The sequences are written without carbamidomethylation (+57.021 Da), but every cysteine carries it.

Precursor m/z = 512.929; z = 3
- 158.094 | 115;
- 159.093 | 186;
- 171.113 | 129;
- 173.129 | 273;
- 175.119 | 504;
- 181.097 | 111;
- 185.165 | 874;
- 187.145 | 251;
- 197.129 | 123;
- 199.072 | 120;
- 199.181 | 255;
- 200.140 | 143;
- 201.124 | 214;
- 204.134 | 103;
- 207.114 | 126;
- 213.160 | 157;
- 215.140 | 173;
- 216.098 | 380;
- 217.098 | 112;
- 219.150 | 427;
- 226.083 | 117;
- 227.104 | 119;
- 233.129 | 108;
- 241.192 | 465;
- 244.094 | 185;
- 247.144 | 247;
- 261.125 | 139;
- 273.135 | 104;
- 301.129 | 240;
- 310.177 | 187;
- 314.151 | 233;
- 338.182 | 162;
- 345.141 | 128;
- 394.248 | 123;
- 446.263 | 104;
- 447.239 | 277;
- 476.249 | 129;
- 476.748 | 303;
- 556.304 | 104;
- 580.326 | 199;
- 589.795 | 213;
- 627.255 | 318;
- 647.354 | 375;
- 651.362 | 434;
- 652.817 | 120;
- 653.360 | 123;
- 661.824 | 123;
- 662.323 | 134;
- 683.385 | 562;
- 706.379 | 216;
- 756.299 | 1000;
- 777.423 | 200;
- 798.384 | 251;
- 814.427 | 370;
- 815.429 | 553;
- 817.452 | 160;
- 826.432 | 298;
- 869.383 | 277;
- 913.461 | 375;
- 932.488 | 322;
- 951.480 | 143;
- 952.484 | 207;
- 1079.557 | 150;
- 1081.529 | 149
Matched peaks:
y5: 647.354
y8: 932.488
y3: 447.239
a2: 187.145
y2: 310.177
b2: 215.140
y7: 817.452
y9: 1079.557
y11(2+)+i: 662.323
b2-H2O: 197.129
y11(2+): 661.824
y11-H2O(2+): 652.817
Best hit: ITNEFN[+0.9840]GISIHYK
P(correct): 0.90
Alternatives: none
Molecular formula: C70H105N17O22; Theoretical neutral mass: 1535.7620 Da; Cleavages seen: 7 of 12; Precursor neutral mass: 1535.765 Da; Order not shown by the fragments: I1-T2, N3-E4, G7-I8, S9-I10, Y12-K13

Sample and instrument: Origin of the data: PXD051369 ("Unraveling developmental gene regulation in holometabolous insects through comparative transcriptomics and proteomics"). The specimen is from Bombyx mori. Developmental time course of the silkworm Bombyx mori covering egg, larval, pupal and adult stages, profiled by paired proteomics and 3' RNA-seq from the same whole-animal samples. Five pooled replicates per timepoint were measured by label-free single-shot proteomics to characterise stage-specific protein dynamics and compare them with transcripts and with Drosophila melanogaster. Recorded for this sample: material: whole animal; time: pupa, day 3 post-pupation; stage: pupa. Proteins were subjected to digestion with trypsin. These are HCD spectra acquired on Orbitrap Exploris 480.